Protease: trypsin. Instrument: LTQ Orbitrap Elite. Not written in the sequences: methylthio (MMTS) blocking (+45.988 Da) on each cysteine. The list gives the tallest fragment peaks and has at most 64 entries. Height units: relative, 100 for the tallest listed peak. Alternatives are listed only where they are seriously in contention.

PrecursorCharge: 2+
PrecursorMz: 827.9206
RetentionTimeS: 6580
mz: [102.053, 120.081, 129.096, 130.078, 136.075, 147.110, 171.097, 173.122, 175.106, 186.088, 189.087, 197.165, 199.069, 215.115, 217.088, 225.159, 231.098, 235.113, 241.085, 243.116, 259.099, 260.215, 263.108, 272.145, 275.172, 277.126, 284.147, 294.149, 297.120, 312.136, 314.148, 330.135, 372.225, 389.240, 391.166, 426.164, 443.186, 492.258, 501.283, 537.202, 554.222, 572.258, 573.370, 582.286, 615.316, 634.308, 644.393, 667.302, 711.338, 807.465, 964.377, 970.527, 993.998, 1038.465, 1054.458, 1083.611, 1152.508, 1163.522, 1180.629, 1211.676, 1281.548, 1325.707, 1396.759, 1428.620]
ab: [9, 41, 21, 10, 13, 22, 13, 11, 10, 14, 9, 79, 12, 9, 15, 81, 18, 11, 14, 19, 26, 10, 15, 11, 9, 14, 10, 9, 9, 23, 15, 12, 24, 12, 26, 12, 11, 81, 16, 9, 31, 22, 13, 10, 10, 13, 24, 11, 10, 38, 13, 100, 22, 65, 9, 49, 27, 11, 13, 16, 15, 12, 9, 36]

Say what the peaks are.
{"102.053": "a1", "136.075": "immonium Y", "147.110": "y1", "231.098": "a2", "241.085": "b2-H2O", "314.148": "ANQ internal", "330.135": "b3", "389.240": "y3", "426.164": "b4-H2O", "554.222": "b5-H2O", "573.370": "y5", "644.393": "y6", "667.302": "b6-H2O", "807.465": "y7", "970.527": "y8", "1083.611": "y9", "1211.676": "y10", "1325.707": "y11", "1396.759": "y12"}

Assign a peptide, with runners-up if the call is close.
EEANQIYYAALEIK, 99%

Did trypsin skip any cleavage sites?
The peptide contains none.

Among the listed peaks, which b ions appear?
b3.